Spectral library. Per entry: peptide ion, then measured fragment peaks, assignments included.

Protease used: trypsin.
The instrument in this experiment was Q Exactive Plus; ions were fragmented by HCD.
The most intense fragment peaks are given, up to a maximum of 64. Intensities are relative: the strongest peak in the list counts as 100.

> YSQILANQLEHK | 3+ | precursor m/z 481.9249
(101.07,15)[Q immonium]  (105.07,6)  (110.07,11)[H immonium]  (119.05,8)  (120.08,15)
(129.07,3)  (129.10,14)[y1-H2O]  (130.07,3)  (130.09,6)[y1-NH3]  (136.08,100)[Y immonium]
(147.11,7)[y1]  (157.13,3)  (159.09,8)  (169.13,10)  (170.06,4)
(173.13,4)  (175.12,6)  (178.09,8)  (181.06,3)  (187.14,11)
(196.14,3)  (197.13,10)  (199.18,7)[IL-CO internal]  (214.15,8)  (215.14,7)[LE-CO internal]
(216.10,26)[SQ internal]  (223.11,17)[a2]  (227.18,4)[IL internal]  (233.16,3)  (234.14,5)
(243.13,3)[LE internal]  (249.09,3)  (251.10,6)[b2]  (266.16,6)[y2-H2O]  (267.11,3)[EH internal]
(283.14,5)  (284.17,11)[y2]  (329.18,7)[SQI internal]  (338.21,3)  (361.15,4)[b3-H2O]
(379.16,5)[b3]  (395.20,4)[y3-H2O]  (413.21,5)[y3]  (456.29,7)  (476.76,3)[y8^2]
(492.25,3)[b4]  (514.30,10)  (526.30,7)[y4]  (554.30,17)  (575.34,3)
(613.37,6)  (637.33,4)[y5-NH3]  (654.36,3)[y5]  (708.34,3)  (712.43,4)
(750.42,13)  (768.40,10)[y6]  (779.37,4)  (822.41,4)[y7-NH3]  (839.44,21)[y7]
(851.42,3)  (935.49,3)[y8-NH3]  (952.52,15)[y8]  (1065.60,5)[y9]
Estimated probability: 99%